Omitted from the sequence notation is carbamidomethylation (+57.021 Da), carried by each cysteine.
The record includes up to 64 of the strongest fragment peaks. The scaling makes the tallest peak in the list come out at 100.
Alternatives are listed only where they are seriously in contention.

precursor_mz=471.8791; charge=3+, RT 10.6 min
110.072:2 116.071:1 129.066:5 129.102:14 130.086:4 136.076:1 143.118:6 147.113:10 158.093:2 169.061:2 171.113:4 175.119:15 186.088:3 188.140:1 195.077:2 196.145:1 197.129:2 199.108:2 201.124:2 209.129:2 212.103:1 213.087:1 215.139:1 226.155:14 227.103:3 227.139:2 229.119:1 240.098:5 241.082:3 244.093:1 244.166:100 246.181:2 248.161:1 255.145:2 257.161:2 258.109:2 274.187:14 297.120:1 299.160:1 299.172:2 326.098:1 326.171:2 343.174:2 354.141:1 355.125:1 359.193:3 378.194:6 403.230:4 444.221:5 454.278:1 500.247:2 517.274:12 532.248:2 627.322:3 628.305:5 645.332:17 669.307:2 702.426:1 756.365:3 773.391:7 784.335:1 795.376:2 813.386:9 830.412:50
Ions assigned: immonium H 110.07, a2 143.12, y1-NH3 158.09, b2 171.11, y1 175.12, y4 532.25, y5 669.31, y6 784.34
ID: AVEQAMDHNQDR, 0.90
Monoisotopic mass: 1412.6103 Da; Mass error: +3.7 ppm; Explained intensity: 9%
Likely also present: IGQQNEVR [z=2] - y2 274.19, b3 299.17, y3 403.23, y4 517.27, y5 645.33, y6 773.39, y7 830.41

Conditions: The sample analysed here came from Mus musculus. Sample details: strain: C57BL/6J; material: isolated lung alveolar type 2 cells; genotype: wild type (WT/CreERT). The digestion used trypsin. Fragmentation by HCD; spectra measured on Q Exactive HF.